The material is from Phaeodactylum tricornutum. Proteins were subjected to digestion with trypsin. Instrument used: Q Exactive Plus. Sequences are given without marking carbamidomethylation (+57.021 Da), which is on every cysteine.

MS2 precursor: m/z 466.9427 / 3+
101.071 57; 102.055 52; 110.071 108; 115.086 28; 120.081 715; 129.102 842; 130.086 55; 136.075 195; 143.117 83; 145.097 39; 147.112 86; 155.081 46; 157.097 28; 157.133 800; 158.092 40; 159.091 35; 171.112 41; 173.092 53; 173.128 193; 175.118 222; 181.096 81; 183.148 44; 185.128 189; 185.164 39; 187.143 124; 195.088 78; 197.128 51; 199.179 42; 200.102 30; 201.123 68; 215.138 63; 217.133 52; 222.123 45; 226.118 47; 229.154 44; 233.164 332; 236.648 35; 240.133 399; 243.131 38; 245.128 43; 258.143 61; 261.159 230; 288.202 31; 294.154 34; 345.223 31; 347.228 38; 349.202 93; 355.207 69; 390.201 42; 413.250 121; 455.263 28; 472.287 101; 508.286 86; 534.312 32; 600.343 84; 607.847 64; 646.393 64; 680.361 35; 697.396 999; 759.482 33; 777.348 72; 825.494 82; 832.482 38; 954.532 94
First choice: AIFLEKPGAPTVR, almost certain
Calculated mass: 1397.8031 Da
Precursor mass error: +2.3 ppm
Intensity explained: 65%
Order not fixed by the main ion series: A1-I2, G8-A9, P10-V12
Fragment ions: 175.118 y1, 472.287 y4, 236.648 y4(2+), 600.343 y6, 697.396 y7, 349.202 y7(2+), 825.494 y8, 413.250 y8(2+), 954.532 y9, 534.312 y10(2+), 607.847 y11(2+), 185.128 b2, 158.092 y1-NH3, 455.263 y4-NH3, 157.133 a2, 155.081 int(PG), 173.128 int(TV-CO), 201.123 int(TV), 215.138 int(LE-CO), 226.118 int(PGA), 233.164 int(IF-CO), 240.133 int(EK-H2O), 243.131 int(LE), 258.143 int(EK), 261.159 int(IF), 390.201 int(FLE), 102.055 Imm-E, 120.081 Imm-F